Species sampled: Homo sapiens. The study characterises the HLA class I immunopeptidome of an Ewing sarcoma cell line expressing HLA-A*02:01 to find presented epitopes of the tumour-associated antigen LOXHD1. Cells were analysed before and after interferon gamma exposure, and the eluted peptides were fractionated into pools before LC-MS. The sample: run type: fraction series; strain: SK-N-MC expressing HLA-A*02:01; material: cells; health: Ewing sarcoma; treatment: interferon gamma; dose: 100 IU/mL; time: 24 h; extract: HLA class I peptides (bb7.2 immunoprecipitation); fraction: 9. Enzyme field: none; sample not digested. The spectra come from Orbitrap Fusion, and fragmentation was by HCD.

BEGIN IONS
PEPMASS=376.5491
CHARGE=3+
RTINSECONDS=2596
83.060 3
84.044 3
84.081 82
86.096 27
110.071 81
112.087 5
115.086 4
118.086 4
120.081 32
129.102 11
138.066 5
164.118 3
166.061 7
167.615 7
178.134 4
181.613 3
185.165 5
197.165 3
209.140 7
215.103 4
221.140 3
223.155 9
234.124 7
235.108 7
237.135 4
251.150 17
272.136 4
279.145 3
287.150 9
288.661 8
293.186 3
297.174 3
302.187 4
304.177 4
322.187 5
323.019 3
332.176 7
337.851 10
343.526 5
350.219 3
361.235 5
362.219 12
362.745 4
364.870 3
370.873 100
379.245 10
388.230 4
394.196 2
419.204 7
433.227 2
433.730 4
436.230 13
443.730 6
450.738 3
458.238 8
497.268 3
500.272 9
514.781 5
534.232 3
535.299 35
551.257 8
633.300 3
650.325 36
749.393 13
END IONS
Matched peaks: {"118.086": "y1", "388.230": "y3", "535.299": "y4", "650.325": "y5", "749.393": "y6", "443.730": "y7²⁺", "500.272": "y8²⁺", "379.245": "b3", "297.174": "b5²⁺", "215.103": "y2-NH3", "633.300": "y5-NH3", "361.235": "b3-H2O", "362.219": "b3-NH3", "181.613": "b3-NH3²⁺", "288.661": "b5-NH3²⁺", "497.268": "b8-NH3²⁺", "370.873": "prec-NH3³⁺", "209.140": "HV-CO internal", "223.155": "LH-CO internal", "237.135": "HV internal", "251.150": "LH internal", "304.177": "FR internal", "350.219": "LHV internal", "419.204": "DFR internal", "84.081": "K-NH3 immonium", "86.096": "L/I immonium", "110.071": "H immonium", "112.087": "R-NH3 immonium", "120.081": "F immonium"}
ID: KLHVDFRNV
Est. probability: 0.99
Molecular formula: C51H82N16O13
Mass error: +0.7 ppm
Explained intensity: 75%
Backbone bonds with an ion: 7 of 8
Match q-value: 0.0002
Protein match: Small ribosomal subunit protein mS40 (MRPS18B, Q9Y676)
Residues: 112-120
Taxon: Homo sapiens
Measured neutral mass: 1126.625 Da
Order not shown by the fragments: R7-N8